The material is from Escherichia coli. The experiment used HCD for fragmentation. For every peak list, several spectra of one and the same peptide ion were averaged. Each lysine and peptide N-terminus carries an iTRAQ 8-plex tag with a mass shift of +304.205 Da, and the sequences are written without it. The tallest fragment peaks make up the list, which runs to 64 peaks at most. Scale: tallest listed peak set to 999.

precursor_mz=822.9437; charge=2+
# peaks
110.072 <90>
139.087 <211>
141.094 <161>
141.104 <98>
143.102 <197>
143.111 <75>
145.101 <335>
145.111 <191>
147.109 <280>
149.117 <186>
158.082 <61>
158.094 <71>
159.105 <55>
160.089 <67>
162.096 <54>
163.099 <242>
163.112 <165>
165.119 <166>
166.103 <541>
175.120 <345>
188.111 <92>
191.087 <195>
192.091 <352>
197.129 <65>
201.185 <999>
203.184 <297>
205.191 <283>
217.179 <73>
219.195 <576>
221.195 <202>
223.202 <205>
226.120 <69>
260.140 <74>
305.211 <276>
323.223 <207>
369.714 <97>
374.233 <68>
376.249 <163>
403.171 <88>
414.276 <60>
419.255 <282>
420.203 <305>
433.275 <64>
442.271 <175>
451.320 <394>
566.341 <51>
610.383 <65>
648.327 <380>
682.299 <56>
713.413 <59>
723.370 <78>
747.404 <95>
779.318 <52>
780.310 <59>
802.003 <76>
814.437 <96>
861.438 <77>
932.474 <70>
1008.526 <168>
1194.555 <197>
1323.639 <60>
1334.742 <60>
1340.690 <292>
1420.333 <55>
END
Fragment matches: 451.320 -> y1+ | 566.341 -> y2+ | 713.413 -> y3+ | 419.255 -> b1+ | 648.327 -> b3+ | 747.404 -> b4+ | 861.438 -> b5+ | 932.474 -> b6+ | 814.437 -> prec-NH3++ | 305.211 -> cleaved tag
Top hit: NNDVNAFDK
Probability correct: 99%
Modified residues: only the fixed ones
Chemical formula: C57[13C]14H113N19[15N]2O23
Matched intensity: 16%
Cleavages seen: 7 of 8
Source protein: Acyl-coenzyme A dehydrogenase (fadE, Q47146)
Organism: Escherichia coli